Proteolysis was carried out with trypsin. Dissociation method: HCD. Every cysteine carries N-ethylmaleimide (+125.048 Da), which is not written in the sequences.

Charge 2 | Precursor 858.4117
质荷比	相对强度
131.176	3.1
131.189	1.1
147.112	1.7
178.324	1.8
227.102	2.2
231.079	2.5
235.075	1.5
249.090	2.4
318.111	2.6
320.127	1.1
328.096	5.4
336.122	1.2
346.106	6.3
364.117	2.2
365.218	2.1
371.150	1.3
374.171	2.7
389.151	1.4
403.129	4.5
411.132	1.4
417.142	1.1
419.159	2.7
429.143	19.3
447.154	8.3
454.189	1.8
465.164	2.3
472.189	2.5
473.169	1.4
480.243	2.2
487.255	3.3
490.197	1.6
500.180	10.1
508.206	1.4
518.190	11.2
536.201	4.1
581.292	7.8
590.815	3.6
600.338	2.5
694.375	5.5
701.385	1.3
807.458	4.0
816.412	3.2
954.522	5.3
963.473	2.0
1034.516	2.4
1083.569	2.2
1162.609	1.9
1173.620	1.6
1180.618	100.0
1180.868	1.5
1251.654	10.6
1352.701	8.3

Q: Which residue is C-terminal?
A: It is lysine (K).

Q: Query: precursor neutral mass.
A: Subtract 1.00728 from the m/z and multiply the result by 2: 1714.809 Da.

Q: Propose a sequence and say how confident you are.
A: ESM(ox)TAPEFLITDFAK [very high]

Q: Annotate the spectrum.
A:
- y1, 147.112
- internal-PE, 227.102
- internal-M(ox)T-H2O, 231.079
- internal-SM(ox), 235.075
- internal-M(ox)T, 249.090
- internal-M(ox)TA, 320.127
- a3, 336.122
- b3-H2O, 346.106
- b3, 364.117
- y3, 365.218
- internal-PEF, 374.171
- b4-H2O, 447.154
- b4, 465.164
- y4, 480.243
- internal-PEFL, 487.255
- a5, 508.206
- b5-H2O, 518.190
- b5, 536.201
- y5, 581.292
- y10²⁺, 590.815
- internal-PEFLI, 600.338
- y6, 694.375
- internal-PEFLIT, 701.385
- y7, 807.458
- y8, 954.522
- y9, 1083.569
- y10-H2O, 1162.609
- y10, 1180.618
- y11, 1251.654
- y12, 1352.701

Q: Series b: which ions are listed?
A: b3, b4 and b5.

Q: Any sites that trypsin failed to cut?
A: Zero.